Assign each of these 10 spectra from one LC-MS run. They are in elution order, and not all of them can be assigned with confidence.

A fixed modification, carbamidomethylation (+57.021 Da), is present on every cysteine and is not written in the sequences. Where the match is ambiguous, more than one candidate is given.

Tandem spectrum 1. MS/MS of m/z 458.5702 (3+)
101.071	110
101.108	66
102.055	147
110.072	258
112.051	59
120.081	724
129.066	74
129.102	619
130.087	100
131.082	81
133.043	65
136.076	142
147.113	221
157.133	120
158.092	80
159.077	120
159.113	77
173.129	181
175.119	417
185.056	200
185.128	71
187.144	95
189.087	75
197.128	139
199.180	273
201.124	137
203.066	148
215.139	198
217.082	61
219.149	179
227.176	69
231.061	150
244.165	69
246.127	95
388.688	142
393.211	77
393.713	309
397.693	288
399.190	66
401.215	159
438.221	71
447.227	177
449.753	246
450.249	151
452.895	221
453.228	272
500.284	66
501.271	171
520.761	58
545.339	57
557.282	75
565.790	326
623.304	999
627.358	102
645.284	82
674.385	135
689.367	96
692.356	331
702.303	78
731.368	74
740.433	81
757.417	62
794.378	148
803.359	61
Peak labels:
| m/z | ion |
|---|---|
| 175.119 | y1 |
| 627.358 | y5 |
| 501.271 | y8^2 |
| 565.790 | y9^2 |
| 623.304 | y10^2 |
| 158.092 | y1-NH3 |
| 557.282 | y9-NH3^2 |
| 101.108 | a1 |
| 452.895 | parent-NH3^3 |
| 101.071 | immonium Q |
| 102.055 | immonium E |
| 453.228 | parent-NH3^3+i |
Match: KDESMRPQLNR
Match confidence: 95%
Mods: none; Precursor error: +0.5 ppm; Share of listed intensity explained: 28%; Protein match: Fe-hydrogenase-1 (GL50803_006304, E2RU13); Protein positions: 239-249; Measured neutral mass: 1372.689 Da; Residues the ladder does not order: S4-R6, P7-N10

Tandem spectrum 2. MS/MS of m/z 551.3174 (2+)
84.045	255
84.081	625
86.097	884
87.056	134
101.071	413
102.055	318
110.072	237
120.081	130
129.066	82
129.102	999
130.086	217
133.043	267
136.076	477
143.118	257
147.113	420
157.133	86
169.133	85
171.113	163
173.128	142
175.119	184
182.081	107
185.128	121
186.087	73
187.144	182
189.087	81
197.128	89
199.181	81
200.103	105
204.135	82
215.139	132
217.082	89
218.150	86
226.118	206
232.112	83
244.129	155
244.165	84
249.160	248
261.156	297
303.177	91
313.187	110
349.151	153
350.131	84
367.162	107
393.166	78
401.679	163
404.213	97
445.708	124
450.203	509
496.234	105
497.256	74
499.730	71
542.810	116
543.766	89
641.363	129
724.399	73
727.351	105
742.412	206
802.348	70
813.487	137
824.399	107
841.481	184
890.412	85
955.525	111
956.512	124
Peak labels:
| m/z | ion |
|---|---|
| 147.113 | y1 |
| 261.156 | y2 |
| 641.363 | b5 |
| 742.412 | b6 |
| 841.481 | b7 |
| 955.525 | b8 |
| 129.102 | y1-H2O |
| 130.086 | y1-NH3 |
| 244.129 | y2-NH3 |
| 724.399 | b6-H2O |
| 813.487 | a7 |
| 542.810 | parent-NH3^2 |
| 84.045 | immonium E-H2O |
| 84.081 | immonium K-NH3 |
| 86.097 | immonium L/I |
| 87.056 | immonium N |
| 102.055 | immonium E |
Match: REIIETVNK
Match confidence: 75%
Close rivals: none of these (25%)
Measured neutral mass: 1100.620 Da

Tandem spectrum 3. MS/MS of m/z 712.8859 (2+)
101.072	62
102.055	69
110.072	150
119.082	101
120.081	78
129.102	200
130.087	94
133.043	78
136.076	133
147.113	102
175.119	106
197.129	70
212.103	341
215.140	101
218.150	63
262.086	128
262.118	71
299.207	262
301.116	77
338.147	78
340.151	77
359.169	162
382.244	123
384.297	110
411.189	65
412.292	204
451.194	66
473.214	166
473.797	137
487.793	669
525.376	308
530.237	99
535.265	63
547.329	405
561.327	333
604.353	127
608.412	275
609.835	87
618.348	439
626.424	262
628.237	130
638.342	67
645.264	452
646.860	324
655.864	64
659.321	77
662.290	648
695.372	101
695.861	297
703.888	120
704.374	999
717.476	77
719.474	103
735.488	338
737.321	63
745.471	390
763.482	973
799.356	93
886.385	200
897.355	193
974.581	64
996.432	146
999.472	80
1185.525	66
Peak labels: none made
Match: unknown
Measured neutral mass: 1423.757 Da

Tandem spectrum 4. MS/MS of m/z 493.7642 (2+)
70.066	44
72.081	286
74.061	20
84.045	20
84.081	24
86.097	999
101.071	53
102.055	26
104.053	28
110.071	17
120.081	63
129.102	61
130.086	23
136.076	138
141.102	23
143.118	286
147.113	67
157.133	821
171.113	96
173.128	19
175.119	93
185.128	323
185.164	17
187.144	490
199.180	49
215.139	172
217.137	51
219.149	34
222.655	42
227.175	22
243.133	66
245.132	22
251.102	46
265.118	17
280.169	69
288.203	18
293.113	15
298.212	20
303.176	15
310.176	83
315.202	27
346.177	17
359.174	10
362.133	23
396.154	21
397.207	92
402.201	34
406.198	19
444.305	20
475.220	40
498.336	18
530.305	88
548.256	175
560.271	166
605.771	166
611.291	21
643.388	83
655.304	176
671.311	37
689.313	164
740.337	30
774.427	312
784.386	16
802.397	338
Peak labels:
| m/z | ion |
|---|---|
| 147.113 | y1 |
| 310.176 | y2 |
| 397.207 | y3 |
| 560.271 | y4 |
| 689.313 | y5 |
| 802.397 | y6 |
| 185.128 | b2 |
| 298.212 | b3 |
| 129.102 | y1-H2O |
| 130.086 | y1-NH3 |
| 784.386 | y6-H2O |
| 157.133 | a2 |
| 199.180 | internal-LL-CO |
| 215.139 | internal-LE-CO |
| 227.175 | internal-LL |
| 243.133 | internal-LE |
| 251.102 | internal-YS |
| 265.118 | internal-EY-CO |
| 293.113 | internal-EY |
| 406.198 | internal-LEY |
| 84.045 | immonium E-H2O |
| 84.081 | immonium K-NH3 |
| 86.097 | immonium L/I |
| 102.055 | immonium E |
| 136.076 | immonium Y |
Match: ALLEYSYK
Match confidence: 95%
Mods: none; Precursor error: +1.8 ppm; Share of listed intensity explained: 55%; Protein match: Leucine-rich repeat protein 1 virus receptor protein (GL50803_005795, A8BGG4); Protein positions: 682-689; Measured neutral mass: 985.514 Da; Residues the ladder does not order: A1-L2

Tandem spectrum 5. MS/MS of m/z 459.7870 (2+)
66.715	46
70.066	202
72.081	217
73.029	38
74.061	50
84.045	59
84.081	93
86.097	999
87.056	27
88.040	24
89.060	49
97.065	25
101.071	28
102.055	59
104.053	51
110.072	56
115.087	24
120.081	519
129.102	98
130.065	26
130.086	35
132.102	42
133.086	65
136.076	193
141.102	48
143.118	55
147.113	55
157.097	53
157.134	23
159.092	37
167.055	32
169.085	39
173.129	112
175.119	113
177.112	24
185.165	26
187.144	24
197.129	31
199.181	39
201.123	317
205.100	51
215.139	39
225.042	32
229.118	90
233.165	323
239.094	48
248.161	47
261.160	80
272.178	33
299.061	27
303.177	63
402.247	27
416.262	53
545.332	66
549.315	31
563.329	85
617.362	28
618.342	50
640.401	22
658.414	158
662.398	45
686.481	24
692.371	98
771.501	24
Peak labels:
| m/z | ion |
|---|---|
| 147.113 | y1 |
| 248.161 | y2 |
| 545.332 | y5 |
| 658.414 | y6 |
| 771.501 | y7 |
| 261.160 | b2 |
| 129.102 | y1-H2O |
| 130.086 | y1-NH3 |
| 640.401 | y6-H2O |
| 233.165 | a2 |
| 173.129 | internal-LS-CO |
| 187.144 | internal-LT-CO |
| 197.129 | internal-LT-H2O |
| 201.123 | internal-LS |
| 215.139 | internal-LT |
| 70.066 | immonium P |
| 74.061 | immonium T |
| 84.081 | immonium K-NH3 |
| 86.097 | immonium L/I |
| 120.081 | immonium F |
Match: FLLSPLTK
Match confidence: 75%
Close rivals: none of these (25%)
Measured neutral mass: 917.559 Da
Another precursor seems to contribute: DLEFLGAR, 2+, precursor 460.75. Ions: y1 175.119, b2 229.118, y3 303.177, y4 416.262, y5 563.329, y6 692.371

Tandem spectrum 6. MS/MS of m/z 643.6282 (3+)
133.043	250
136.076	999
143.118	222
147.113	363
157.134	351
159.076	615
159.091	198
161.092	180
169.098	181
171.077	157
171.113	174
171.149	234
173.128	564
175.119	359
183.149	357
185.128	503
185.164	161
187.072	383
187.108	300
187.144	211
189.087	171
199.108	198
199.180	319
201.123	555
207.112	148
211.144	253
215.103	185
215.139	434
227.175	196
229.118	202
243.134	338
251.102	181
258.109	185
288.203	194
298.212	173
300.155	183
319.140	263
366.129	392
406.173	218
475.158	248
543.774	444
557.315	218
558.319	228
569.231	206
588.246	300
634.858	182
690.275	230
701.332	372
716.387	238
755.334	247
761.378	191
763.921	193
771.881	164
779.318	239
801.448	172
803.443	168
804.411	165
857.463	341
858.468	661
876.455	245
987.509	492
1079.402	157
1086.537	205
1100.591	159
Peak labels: none made
Match: no confident match
Measured neutral mass: 1927.863 Da

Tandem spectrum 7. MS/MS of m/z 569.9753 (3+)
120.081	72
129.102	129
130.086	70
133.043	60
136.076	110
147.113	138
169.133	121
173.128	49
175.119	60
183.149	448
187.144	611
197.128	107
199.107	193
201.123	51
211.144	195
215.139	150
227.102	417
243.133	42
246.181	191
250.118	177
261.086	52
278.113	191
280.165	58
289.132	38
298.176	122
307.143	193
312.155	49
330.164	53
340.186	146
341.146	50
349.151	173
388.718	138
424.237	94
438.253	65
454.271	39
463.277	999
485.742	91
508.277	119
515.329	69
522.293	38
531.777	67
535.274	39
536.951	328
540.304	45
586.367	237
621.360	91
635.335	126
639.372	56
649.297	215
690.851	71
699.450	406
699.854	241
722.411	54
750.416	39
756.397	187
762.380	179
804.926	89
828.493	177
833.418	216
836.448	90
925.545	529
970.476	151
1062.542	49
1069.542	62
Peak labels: none made
Match: no reliable match
Measured neutral mass: 1706.904 Da

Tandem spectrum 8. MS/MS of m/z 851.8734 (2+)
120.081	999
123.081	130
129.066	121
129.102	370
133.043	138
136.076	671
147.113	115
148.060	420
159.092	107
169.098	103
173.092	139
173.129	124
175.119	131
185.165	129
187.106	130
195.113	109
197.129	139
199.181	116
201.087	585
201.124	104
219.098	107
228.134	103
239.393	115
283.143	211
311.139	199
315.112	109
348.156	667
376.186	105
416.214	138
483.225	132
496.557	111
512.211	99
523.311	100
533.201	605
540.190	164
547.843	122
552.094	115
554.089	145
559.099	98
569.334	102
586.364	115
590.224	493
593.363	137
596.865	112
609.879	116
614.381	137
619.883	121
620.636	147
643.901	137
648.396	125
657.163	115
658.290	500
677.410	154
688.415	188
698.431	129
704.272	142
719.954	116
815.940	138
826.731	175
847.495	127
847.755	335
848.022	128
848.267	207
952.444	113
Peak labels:
| m/z | ion |
|---|---|
| 148.060 | y1 |
| 219.098 | y2 |
| 533.201 | y5 |
| 590.224 | y6 |
| 704.272 | y7 |
| 201.087 | b2 |
| 348.156 | b3 |
| 658.290 | b5 |
| 173.092 | a2 |
| 129.066 | internal-GA |
| 228.134 | internal-IN |
| 283.143 | internal-FY-CO |
| 311.139 | internal-FY |
| 315.112 | internal-GPC |
| 376.186 | internal-FID |
| 120.081 | immonium F |
| 133.043 | immonium C(cam) |
| 136.076 | immonium Y |
Match: AEFYFIDINGPCGAE
Match confidence: 85%
Close rivals: none of these (15%)
Mods: only the fixed ones; Precursor error: -1.3 ppm; Share of listed intensity explained: 50%; Protein match: Kinesin-3 (GL50803_00102101, A8B4Z7); Protein positions: 1012-1026; Measured neutral mass: 1701.732 Da; Residues the ladder does not order: A1-E2, Y4-F5, I6-I8, P11-G13

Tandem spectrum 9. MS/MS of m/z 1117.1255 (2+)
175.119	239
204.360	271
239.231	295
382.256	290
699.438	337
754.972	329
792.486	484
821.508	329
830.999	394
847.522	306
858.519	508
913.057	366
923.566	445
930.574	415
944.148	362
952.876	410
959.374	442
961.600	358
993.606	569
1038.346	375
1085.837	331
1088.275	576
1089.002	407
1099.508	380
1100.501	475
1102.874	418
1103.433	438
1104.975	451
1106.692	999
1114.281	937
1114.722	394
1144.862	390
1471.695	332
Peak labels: none made
Match: unknown
Measured neutral mass: 2232.236 Da

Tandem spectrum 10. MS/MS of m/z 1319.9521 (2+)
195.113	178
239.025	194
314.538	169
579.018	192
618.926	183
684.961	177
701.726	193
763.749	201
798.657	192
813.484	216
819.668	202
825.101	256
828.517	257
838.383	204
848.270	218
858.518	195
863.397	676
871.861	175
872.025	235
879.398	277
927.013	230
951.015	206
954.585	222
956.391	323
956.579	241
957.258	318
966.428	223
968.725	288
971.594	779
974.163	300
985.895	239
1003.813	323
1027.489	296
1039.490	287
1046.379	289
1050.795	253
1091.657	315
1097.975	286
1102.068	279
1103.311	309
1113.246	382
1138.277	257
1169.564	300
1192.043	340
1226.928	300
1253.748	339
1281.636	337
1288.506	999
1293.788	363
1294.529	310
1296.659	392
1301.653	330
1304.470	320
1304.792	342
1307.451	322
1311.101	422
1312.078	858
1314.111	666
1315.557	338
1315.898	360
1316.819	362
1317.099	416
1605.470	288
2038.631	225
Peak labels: none made
Match: unidentified
Measured neutral mass: 2637.890 Da

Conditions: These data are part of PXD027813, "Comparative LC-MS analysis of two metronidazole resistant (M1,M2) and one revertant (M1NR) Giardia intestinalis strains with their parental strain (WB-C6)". The sample analysed here came from Giardia lamblia ATCC 50803. Sample conditions: material: trophozoite cells; medium: TYI-S-33; strain: WB-C6; genotype: parental, metronidazole sensitive. Enzymatic digestion was performed using trypsin. MS2 spectra: HCD, acquired on Q Exactive Plus.